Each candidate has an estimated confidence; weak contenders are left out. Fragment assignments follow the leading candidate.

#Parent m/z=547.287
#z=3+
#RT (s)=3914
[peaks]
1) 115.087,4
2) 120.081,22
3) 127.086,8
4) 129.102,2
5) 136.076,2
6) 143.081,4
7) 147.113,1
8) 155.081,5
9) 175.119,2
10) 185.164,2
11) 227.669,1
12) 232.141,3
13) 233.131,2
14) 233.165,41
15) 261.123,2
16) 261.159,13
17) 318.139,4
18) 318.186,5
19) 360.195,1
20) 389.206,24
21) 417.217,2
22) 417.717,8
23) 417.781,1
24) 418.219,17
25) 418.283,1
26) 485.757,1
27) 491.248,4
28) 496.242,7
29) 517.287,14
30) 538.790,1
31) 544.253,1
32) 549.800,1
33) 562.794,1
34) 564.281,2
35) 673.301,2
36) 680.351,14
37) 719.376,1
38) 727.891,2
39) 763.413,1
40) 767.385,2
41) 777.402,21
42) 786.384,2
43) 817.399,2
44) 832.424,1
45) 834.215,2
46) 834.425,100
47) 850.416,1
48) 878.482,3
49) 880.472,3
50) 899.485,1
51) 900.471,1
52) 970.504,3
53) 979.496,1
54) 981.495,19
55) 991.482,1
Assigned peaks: nothing assigned
Proposed sequence: no reliable match

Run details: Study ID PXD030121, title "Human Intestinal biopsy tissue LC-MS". Origin (species): Homo sapiens. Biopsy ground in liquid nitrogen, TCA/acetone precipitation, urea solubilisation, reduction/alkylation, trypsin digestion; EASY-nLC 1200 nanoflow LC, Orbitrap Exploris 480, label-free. The peptides result from digestion with trypsin. The peptide ions were fragmented by HCD; the mass spectrometer was Orbitrap Exploris 480.